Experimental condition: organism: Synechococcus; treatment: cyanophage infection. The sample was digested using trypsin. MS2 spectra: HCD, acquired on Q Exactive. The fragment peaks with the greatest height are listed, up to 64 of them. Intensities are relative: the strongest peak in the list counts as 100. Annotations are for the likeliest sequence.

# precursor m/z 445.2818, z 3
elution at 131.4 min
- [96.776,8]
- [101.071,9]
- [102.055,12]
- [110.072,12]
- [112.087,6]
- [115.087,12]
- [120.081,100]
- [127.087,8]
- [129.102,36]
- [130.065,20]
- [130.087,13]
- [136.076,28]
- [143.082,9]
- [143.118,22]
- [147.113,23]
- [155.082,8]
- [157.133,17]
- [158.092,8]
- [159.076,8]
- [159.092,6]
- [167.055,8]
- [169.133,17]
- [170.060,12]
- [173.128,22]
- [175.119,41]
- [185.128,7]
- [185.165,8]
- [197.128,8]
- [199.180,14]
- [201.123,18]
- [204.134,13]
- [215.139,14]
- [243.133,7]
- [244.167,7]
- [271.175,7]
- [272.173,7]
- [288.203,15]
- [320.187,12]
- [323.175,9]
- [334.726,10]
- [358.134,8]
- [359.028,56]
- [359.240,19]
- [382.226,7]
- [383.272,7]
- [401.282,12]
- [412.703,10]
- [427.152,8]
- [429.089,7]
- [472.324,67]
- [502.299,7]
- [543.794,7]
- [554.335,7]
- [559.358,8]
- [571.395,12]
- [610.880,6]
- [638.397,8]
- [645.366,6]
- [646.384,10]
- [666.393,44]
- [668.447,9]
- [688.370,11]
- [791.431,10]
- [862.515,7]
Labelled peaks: 472.324: y(4), 666.393: b(6), 175.119: y(1), 359.240: y(3), 288.203: y(2), 199.180: a(2), 571.395: y(5), 102.055: imm E, 334.726: y(6)^2, 668.447: y(6), 158.092: y(1)-NH3, 638.397: a(6), 382.226: b(7)^2, 554.335: y(10)^2, 271.175: y(2)-NH3, 862.515: b(8), 383.272: b(3), 610.880: y(11)^2, 112.087: imm R-NH3
Peptide matches: {"LIRPGEPVLALR": "99%"}
Mods: none; Formula: C61H108N18O15; Monoisotopic mass: 1332.8242 Da; Precursor mass error: -0.4 ppm; Bond coverage: 9 of 11; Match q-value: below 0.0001; Stretches of unproven order: P4-E6